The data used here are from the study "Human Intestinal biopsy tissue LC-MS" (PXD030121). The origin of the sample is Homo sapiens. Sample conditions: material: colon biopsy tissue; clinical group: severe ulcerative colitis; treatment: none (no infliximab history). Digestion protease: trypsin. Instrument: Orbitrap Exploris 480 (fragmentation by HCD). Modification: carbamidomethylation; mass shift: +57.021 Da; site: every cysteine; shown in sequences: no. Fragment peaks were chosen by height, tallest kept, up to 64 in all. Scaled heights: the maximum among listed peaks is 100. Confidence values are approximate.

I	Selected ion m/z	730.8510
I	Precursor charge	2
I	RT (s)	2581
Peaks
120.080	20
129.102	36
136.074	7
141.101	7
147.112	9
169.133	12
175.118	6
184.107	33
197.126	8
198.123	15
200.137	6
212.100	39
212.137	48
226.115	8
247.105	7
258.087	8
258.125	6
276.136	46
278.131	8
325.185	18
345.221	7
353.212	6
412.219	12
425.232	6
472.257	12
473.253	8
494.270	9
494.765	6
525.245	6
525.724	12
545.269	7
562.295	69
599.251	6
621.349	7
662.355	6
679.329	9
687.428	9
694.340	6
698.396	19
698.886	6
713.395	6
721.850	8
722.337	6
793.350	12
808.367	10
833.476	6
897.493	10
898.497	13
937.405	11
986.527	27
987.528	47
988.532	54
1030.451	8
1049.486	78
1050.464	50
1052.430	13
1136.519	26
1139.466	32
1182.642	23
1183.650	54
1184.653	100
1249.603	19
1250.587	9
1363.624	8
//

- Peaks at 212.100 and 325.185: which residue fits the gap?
  The separation is 113.085, consistent with leucine or isoleucine (L/I) at residue mass 113.084.

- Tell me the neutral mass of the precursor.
  First m/z − 1.00728, then × 2: 1459.687 Da.

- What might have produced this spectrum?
  - PNLSPEEAYDLGR 99%

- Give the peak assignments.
  136.074 Imm-Y, 175.118 y1, 184.107 a2, 212.100 b2, 325.185 b3, 345.221 y3, 412.219 b4, 525.245 y9 2+, 694.340 y6, 721.850 precursor-H2O 2+, 722.337 precursor-NH3 2+, 1049.486 y9, 1136.519 y10, 1249.603 y11, 1363.624 y12

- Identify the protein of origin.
  Proteasome subunit beta type-8 (PSMB8, P28062), residues 217 to 229.